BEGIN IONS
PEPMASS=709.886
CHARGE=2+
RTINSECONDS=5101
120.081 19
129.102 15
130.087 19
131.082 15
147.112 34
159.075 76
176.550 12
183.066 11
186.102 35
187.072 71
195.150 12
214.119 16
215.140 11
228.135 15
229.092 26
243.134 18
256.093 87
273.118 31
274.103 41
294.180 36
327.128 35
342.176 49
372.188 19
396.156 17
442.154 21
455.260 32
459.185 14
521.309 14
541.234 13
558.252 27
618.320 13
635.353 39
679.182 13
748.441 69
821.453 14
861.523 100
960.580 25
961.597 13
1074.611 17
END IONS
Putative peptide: DASANVILNNLFK
Probability correct: 0.99
Alternative assignments: nothing close
PTMs: none | Molecular formula: C63H103N17O20 | Explained intensity: 85% | Bonds covered: 10 of 12 | Protein: DNA gyrase subunit A (gyrA, P72524) | Position in protein: 307-319 | Observed mass: 1417.757 Da | Residues the ladder does not order: D1-A2, N10-L11
Assigned peaks: F immonium 120.081, y1-H2O 129.102, y1-NH3 130.087, y1 147.112, a2 159.075, b2 187.072, int NV 214.119, int LN 228.135, int NN 229.092, b3-H2O 256.093, int SAN 273.118, b3 274.103, y2 294.180, b4-H2O 327.128, int LNN 342.176, int SANV 372.188, b5-NH3 442.154, int ILNN 455.260, b5 459.185, y4 521.309, b6-NH3 541.234, b6 558.252, y5-NH3 618.320, y5 635.353, y6 748.441, y7 861.523, y8 960.580, y9 1074.611

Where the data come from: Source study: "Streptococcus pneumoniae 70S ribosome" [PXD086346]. This one is from Streptococcus pneumoniae TIGR4. The proteins had been digested by trypsin. Acquired on Q Exactive HF.